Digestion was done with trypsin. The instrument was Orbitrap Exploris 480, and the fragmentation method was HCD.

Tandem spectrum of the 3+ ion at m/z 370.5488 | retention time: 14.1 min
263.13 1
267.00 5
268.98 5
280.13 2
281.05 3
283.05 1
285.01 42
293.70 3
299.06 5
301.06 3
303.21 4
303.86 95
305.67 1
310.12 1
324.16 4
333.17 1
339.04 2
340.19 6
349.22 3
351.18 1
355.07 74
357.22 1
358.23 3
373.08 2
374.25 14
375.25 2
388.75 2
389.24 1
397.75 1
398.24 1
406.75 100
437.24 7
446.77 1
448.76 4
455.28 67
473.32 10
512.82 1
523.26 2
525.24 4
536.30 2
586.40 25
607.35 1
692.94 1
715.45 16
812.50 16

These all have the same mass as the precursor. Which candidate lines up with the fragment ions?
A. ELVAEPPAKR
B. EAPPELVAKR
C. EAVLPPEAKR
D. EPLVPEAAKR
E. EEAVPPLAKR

It is B, EAPPELVAKR. Matched b and y ions per candidate: 2 for A, 10 for B, 4 for C, 4 for D and 2 for E.

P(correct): 99%
Fragment ions:
406.75	y(7)++
303.86	y(8)+++
455.28	y(8)++
586.40	y(5)
812.50	y(7)
715.45	y(6)
374.25	y(3)
473.32	y(4)
437.24	internal-PPEL
340.19	internal-PEL
324.16	internal-PPE
303.21	y(2)
358.23	y(6)++
349.22	y(6)-H2O++
293.70	y(5)++
280.13	b(3)-H2O
446.77	y(8)-NH3++
357.22	y(3)-NH3
398.24	y(7)-NH3++
397.75	y(7)-H2O++